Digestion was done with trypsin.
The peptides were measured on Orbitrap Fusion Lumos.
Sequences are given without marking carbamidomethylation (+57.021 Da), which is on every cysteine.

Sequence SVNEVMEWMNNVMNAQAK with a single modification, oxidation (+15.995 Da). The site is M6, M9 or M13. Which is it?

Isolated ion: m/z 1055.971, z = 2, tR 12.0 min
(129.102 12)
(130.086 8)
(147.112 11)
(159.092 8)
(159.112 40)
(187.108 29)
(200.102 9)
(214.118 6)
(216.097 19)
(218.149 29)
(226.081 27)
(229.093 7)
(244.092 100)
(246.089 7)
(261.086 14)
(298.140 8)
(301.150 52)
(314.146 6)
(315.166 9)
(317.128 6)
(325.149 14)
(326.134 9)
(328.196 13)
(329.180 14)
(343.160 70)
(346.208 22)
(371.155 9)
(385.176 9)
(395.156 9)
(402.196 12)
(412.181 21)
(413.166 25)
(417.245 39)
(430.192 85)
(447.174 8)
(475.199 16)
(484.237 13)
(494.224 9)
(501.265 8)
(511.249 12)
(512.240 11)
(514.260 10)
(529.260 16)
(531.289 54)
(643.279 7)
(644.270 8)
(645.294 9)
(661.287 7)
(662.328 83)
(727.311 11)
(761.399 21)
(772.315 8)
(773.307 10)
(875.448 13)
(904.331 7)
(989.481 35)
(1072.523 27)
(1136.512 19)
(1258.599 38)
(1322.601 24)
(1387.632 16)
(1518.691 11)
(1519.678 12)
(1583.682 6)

When tested against y10 at 1136.512 and y11 at 1322.601, the placement at M9 holds and the placement at M6 does not. M9 accounts for y6 at 662.328, y7 at 761.399 and y9 at 989.481, which M13 cannot do. The answer is M9, corresponding to SVNEVMEWM[+15.9949]NNVMNAQAK.

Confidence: high
Assigned peaks: 129.10 y1-H2O, 130.09 y1-NH3, 147.11 y1, 159.09 immonium W, 159.11 a2, 187.11 b2, 200.10 internal-AQ, 214.12 internal-VN, 216.10 internal-NE-CO, 218.15 y2, 226.08 internal-NE-H2O, 229.09 internal-NN, 244.09 internal-NE, 246.09 internal-MN, 301.15 b3, 314.15 internal-NAQ, 317.13 internal-MNA, 325.15 internal-VNE-H2O, 328.20 y3-H2O, 329.18 y3-NH3, 343.16 internal-VNE, 346.21 y3, 402.20 a4, 412.18 b4-H2O, 413.17 b4-NH3, 417.25 y4, 430.19 b4, 475.20 internal-M[+15.9949]NNV, 501.27 a5, 511.25 b5-H2O, 514.26 y5-NH3, 529.26 b5, 531.29 y5, 643.28 b6-NH3, 645.29 y6-NH3, 662.33 y6, 761.40 y7, 772.32 b7-NH3, 989.48 y9, 1072.52 y10-CH4SO, 1136.51 y10, 1258.60 y11-CH4SO, 1322.60 y11, 1387.63 y12-CH4SO